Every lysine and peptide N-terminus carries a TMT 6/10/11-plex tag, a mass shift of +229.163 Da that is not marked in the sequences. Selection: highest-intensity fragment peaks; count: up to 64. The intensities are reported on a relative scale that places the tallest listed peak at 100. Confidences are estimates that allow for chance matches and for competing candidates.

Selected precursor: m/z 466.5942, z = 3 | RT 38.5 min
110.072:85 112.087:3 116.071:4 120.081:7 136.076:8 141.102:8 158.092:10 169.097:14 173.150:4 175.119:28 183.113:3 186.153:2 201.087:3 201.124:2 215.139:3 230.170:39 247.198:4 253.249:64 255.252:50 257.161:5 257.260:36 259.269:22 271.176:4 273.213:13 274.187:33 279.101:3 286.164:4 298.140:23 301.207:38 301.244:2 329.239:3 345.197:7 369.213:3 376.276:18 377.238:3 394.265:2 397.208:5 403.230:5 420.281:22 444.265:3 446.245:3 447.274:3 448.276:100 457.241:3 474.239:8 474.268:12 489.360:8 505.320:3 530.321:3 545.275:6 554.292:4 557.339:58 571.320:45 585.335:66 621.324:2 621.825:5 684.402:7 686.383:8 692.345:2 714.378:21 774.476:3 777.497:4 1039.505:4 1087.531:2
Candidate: AFHELPAEVR 90%
Chemical formula: C61[13C]4H101N16[15N]O17; Calculated mass: 1396.7666 Da; Precursor mass error: -4.2 ppm; Bonds covered: 9 of 9; Species: Pisum sativum; Order not fixed by the main ion series: none
Annotation: 110.072 = imm H; 112.087 = imm R-NH3; 120.081 = imm F; 141.102 = int PA-CO; 158.092 = y1-NH3+; 169.097 = int PA; 175.119 = y1+; 201.087 = int AE; 230.170 = tag ion; 257.161 = y2-NH3+; 273.213 = a1+; 274.187 = y2+; 286.164 = y5++; 298.140 = int PAE; 301.207 = b1+; 397.208 = int PAEV; 403.230 = y3+; 420.281 = a2+; 448.276 = b2+; 457.241 = y4-NH3+; 474.268 = y4+; 554.292 = y5-NH3+; 557.339 = a3+; 571.320 = y5+; 585.335 = b3+; 684.402 = y6+; 686.383 = a4+; 714.378 = b4+

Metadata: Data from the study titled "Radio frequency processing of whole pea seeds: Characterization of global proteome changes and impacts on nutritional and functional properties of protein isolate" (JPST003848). Organism: Lathyrus oleraceus subsp. oleraceus. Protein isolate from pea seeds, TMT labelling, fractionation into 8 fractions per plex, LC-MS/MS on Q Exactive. Sample details: material: seed protein isolate. Enzyme: trypsin. Recorded on Q Exactive.